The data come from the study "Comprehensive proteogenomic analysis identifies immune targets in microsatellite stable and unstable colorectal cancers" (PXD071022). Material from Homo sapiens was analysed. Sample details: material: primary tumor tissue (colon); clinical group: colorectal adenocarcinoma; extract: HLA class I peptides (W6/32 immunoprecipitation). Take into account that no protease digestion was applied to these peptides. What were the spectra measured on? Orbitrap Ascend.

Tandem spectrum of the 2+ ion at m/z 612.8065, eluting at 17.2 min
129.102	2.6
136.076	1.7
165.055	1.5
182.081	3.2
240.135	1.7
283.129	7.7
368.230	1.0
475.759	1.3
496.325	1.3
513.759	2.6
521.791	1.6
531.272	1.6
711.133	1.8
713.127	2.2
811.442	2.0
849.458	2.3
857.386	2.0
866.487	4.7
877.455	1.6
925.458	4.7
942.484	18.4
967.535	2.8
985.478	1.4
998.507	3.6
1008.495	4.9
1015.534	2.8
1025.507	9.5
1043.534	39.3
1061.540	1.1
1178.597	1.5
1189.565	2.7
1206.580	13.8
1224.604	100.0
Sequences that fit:
  (pyro)-QKKKNSNMTY - 99%
Modified residues: cyclisation to pyroglutamate on the N-terminus | Molecular formula: C52H85N15O17S | Calculated mass: 1223.5969 Da | Bonds covered: 6 of 9 | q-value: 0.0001 | Species: Homo sapiens | Observed mass: 1223.598 Da | Stretches of unproven order: Q1-K2, N5-N7
Assigned peaks: 136.076 = Y immonium | 182.081 = y1 | 240.135 = b2 | 283.129 = y2 | 368.230 = b3 | 496.325 = b4 | 513.759 = b9-NH3(2+) | 811.442 = b7 | 857.386 = y7 | 925.458 = b8-NH3 | 942.484 = b8 | 985.478 = y8 | 1015.534 = a9 | 1043.534 = b9 | 1224.604 = precursor